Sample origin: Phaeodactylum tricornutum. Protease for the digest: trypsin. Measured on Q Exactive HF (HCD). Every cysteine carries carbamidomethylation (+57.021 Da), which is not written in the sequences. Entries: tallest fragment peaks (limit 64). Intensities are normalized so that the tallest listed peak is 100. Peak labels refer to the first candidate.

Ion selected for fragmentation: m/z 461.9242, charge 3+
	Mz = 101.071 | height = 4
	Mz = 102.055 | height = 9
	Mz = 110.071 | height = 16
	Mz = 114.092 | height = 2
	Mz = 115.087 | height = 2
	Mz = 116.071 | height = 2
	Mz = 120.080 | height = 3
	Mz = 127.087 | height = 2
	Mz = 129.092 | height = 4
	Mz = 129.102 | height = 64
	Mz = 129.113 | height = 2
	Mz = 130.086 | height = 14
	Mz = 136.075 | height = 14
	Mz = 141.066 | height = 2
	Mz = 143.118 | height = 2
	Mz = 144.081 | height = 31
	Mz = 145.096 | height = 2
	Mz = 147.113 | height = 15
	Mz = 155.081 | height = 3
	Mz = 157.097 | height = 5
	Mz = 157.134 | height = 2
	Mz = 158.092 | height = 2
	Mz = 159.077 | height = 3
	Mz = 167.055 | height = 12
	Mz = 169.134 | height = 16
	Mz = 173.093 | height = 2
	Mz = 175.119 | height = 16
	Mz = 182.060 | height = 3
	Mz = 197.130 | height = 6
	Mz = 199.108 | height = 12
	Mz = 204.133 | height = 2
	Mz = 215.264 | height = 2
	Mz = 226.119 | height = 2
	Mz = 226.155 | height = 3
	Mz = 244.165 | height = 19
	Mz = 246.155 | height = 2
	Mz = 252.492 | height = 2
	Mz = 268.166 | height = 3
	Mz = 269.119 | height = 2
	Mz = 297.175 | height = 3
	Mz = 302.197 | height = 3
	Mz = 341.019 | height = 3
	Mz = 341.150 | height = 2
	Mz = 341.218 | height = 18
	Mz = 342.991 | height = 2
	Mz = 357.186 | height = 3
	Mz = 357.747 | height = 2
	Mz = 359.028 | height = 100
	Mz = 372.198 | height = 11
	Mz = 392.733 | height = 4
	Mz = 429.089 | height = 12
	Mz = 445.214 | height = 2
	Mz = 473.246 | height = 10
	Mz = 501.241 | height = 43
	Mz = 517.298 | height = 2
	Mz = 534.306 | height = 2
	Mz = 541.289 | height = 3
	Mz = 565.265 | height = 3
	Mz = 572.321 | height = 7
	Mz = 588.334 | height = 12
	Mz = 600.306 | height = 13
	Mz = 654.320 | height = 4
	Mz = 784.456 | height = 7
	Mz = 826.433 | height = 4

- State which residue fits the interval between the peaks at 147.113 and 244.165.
  Peak-to-peak difference 97.052; matches proline (P), residue mass 97.053.

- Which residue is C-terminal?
  Residue: lysine (K).

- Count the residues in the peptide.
  It contains 13 residues.

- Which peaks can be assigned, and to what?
  y1 = 147.113 | y2 = 244.165 | y5 = 517.298 | y6 = 588.334 | y8 = 784.456 | y8++ = 392.733 | b3 = 372.198 | b4 = 501.241 | b5 = 600.306 | y1-H2O = 129.102 | y1-NH3 = 130.086 | y2-H2O = 226.155 | a1 = 129.113 | a4 = 473.246 | internal-PVA = 268.166 | Imm-Q = 101.071 | Imm-E = 102.055

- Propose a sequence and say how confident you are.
  RSQEVPVATATPK (confidence 0.99)